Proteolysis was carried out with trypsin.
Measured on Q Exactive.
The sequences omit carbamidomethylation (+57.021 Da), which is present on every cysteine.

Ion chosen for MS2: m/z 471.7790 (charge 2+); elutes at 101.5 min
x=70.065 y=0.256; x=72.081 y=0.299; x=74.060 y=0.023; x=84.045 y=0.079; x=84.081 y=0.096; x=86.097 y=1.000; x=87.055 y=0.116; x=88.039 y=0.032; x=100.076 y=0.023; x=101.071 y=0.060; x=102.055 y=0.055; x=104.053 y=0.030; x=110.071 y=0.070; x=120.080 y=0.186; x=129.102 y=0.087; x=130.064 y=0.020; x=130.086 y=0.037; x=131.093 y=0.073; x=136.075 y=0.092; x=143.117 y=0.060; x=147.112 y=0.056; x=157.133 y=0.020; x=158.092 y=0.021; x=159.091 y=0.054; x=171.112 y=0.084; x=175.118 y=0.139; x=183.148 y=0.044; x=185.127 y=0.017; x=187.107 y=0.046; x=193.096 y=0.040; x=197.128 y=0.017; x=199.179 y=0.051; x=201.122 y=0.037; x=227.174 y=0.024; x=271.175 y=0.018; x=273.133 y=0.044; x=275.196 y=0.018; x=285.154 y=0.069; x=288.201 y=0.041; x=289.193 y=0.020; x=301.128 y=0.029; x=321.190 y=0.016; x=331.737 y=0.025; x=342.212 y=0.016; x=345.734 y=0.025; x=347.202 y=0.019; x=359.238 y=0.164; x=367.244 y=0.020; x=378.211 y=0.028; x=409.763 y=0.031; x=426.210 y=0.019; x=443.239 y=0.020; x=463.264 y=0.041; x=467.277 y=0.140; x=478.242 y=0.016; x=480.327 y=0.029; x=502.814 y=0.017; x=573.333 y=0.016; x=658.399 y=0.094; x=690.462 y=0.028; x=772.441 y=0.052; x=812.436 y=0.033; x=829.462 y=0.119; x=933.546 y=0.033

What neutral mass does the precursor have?
The neutral mass is 941.543 Da, from (m/z − 1.00728) × 2.

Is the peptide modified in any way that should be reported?
No, there is none to report.

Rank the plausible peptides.
#1 LGNWLAIR, probability 99%

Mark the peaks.
- 86.097: imm L/I
- 359.238: y3
- 175.118: y1
- 829.462: y7
- 87.055: imm N
- 658.399: y5
- 171.112: b2
- 285.154: b3
- 143.117: a2
- 159.091: imm W
- 772.441: y6
- 273.133: NW-CO internal
- 463.264: parent-NH3++
- 288.201: y2
- 812.436: y7-NH3
- 301.128: NW internal
- 378.211: y6-NH3++
- 158.092: y1-NH3
- 157.133: LA-CO internal
- 271.175: y2-NH3
- 185.127: LA internal
- 342.212: y3-NH3
- 321.190: y5-NH3++

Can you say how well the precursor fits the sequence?
Error in ppm: -1.3 (calculated m/z 471.7796).